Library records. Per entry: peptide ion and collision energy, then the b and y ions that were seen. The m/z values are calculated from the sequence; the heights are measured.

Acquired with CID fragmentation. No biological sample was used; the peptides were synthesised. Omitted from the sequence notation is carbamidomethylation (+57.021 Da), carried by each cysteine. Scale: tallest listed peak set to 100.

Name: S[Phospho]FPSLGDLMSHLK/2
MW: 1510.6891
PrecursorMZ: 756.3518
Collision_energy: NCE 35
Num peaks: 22
260.20 1 y2+
315.07 1 b2+
412.13 1 b3+
484.29 6 y4+
499.16 1 b4+
507.28 1 y9++
550.79 2 y10++
599.32 100 y11++
612.24 4 b5+
615.33 6 y5+
669.26 2 b6+
672.85 19 y12++
683.30 4 b12++
728.41 13 y6+
784.29 1 b7+
843.44 3 y7+
897.38 1 b8+
900.46 17 y8+
1013.54 7 y9+
1100.58 9 y10+
1197.63 3 y11+
1252.51 1 b11+

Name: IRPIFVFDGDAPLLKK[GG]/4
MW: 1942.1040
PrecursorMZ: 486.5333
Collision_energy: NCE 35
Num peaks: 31
261.16 3 y1+
270.19 3 b2+
300.18 3 y7+++
314.20 7 b5++
356.74 14 y5++
357.53 12 y9+++
363.74 46 b6++
389.25 5 y2+
392.26 17 y6++
406.56 94 y10+++
437.27 65 b7++
439.58 19 y11+++
449.77 11 y7++
478.28 38 y8++
480.33 2 b4+
494.78 11 b8++
502.33 5 y3+
523.30 10 b9++
535.80 100 y9++
558.65 1 y14+++
580.81 4 b10++
609.33 58 y10++
615.42 4 y4+
616.33 6 b11++
627.40 27 b5+
658.86 7 y11++
664.85 1 b12++
712.47 14 y5+
726.47 50 b6+
783.51 2 y6+
873.53 2 b7+

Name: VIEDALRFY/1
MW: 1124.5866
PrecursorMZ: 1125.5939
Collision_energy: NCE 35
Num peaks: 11
457.23 1 b4+
485.25 2 y3+
528.27 5 b5+
598.33 3 y4+
641.35 3 b6+
669.37 100 y5+
784.40 31 y6+
797.45 34 b7+
913.44 2 y7+
944.52 17 b8+
1026.53 2 y8+

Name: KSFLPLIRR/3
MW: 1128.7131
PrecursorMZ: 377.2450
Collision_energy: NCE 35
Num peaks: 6
175.12 2 y1+
327.72 4 y5++
384.27 2 y6++
457.80 17 y7++
478.31 2 b8++
501.32 100 y8++

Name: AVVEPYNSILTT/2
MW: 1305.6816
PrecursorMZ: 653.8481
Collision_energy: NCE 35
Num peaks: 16
221.11 30 y2+
270.18 22 b3+
334.20 17 y3+
399.22 65 b4+
447.28 17 y4+
496.28 9 b5+
534.31 39 y5+
773.38 30 b7+
811.42 4 y7+
860.41 13 b8+
908.47 100 y8+
973.50 48 b9+
1037.52 48 y9+
1086.58 100 b10+
1136.58 4 y10+
1187.63 26 b11+